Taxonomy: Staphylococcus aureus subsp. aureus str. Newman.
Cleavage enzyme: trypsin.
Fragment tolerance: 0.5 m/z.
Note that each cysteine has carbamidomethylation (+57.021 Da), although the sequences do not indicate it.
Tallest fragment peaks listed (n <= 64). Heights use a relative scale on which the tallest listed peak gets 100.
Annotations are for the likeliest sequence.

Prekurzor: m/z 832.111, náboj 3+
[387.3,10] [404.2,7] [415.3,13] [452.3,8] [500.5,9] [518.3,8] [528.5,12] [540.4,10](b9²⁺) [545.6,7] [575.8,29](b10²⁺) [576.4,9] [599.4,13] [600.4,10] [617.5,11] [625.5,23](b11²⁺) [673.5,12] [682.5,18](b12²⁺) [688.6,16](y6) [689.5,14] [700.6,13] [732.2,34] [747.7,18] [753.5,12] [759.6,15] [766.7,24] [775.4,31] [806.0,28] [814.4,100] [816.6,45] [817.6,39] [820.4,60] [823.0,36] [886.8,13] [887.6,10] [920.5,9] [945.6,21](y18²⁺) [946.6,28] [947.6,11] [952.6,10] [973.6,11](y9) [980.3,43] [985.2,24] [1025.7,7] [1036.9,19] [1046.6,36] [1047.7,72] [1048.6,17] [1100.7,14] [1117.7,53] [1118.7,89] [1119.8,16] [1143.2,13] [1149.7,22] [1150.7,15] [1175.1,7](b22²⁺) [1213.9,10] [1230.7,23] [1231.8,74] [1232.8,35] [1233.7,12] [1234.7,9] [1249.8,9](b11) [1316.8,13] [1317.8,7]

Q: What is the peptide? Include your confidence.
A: ADRYVPYTIAVNGTSTPILSDLK 0.99

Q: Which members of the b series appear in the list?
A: b9, b10, b11, b12 and b22.

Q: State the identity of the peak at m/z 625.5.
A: The signal at m/z 625.5 corresponds to b11²⁺, namely the first 11 residues (ADRYVPYTIAV), charge 2+.

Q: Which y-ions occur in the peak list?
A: y6, y9 and y18.